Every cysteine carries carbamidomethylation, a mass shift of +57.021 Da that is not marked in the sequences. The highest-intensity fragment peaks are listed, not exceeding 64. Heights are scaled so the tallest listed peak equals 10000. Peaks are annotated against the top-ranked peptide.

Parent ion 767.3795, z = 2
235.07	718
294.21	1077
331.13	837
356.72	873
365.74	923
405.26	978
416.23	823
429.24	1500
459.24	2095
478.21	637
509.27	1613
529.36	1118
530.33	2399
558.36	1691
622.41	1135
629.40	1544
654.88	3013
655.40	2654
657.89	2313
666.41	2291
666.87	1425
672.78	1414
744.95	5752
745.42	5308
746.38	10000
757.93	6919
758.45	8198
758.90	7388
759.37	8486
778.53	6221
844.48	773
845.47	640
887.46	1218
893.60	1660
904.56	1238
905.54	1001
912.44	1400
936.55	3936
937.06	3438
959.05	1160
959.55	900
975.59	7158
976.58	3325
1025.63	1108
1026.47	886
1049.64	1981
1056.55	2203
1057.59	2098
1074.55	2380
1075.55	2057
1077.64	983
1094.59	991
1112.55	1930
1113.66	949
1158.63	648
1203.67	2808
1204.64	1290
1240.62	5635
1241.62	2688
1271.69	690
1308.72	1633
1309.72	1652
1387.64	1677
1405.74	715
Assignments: 758.45 p-H2O++, 778.53 y6, 1240.62 b10, 1203.67 y9, 1241.62 b10 13C, 666.41 y10++, 1056.55 y8, 1112.55 b9, 1387.64 b11, 893.60 y7, 509.27 y4, 912.44 b7, 1204.64 y9 13C, 622.41 y5, 1025.63 b8, 294.21 y2, 1094.59 b9-H2O, 405.26 y3-NH3, 1113.66 b9 13C, 1026.47 b8 13C, 331.13 b3, 478.21 b4
Proposed sequence: AMQFYDRLSQFK (prob. 99%)
Mods: none
Calculated mass: 1532.7446 Da
Matched intensity: 31%
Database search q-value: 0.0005
Taxon: Acidithiobacillus caldus
Measured neutral mass: 1532.744 Da
Order not fixed by the main ion series: A1-M2

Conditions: The sample originates from Acidithiobacillus caldus. Sample details: material: planktonic cells. Digestion of the proteins employed trypsin. Data acquired on LTQ Orbitrap Elite. Expect fragment mass errors of up to 0.5 m/z.